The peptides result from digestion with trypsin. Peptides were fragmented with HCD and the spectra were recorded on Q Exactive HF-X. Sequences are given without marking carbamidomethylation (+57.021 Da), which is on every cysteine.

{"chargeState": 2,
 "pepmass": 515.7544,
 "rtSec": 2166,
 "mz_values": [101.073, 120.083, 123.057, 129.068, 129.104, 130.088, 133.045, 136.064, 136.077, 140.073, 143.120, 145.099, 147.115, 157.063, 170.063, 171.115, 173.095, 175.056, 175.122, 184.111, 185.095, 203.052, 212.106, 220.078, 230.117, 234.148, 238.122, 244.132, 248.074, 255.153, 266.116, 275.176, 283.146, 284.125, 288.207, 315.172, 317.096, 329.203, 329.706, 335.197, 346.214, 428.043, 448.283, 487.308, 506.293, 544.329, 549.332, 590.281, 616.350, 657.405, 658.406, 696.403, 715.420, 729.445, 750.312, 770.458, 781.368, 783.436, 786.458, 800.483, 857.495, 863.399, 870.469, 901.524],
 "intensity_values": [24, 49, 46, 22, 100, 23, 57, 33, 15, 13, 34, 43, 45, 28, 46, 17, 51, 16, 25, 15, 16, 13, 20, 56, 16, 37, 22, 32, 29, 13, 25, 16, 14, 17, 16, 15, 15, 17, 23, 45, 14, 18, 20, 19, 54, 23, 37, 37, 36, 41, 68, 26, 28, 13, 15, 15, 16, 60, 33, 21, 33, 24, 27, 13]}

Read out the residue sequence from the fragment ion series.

The neutral mass of the precursor (m/z 515.7544, 2+) is 1029.494 Da.

y series, read from the C-terminus, starting from water plus a proton (19.018):
y1 147.115: +128.097 = K
y2 234.148: +87.033 = S
y3 335.197: +101.049 = T
y4 448.283: +113.086 = L/I
y5 549.332: +101.049 = T
y6 696.403: +147.071 = F
y7 783.436: +87.033 = S
y8 870.469: +87.033 = S
Difference between MH+ and the last y ion: 160.03 = C(+57.02)

Spectrum assigned to CSSFTLTSK (calc. 1029.480 Da). The mass differences alone cannot distinguish L from I.

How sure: 0.99
Peak identities: 147.115: y1, 234.148: y2, 335.197: y3, 448.283: y4, 549.332: y5, 696.403: y6, 783.436: y7, 870.469: y8, 248.074: b2, 129.104: y1-H2O, 130.088: y1-NH3, 317.096: b3-H2O, 133.045: a1, 220.078: a2, 120.083: imm. F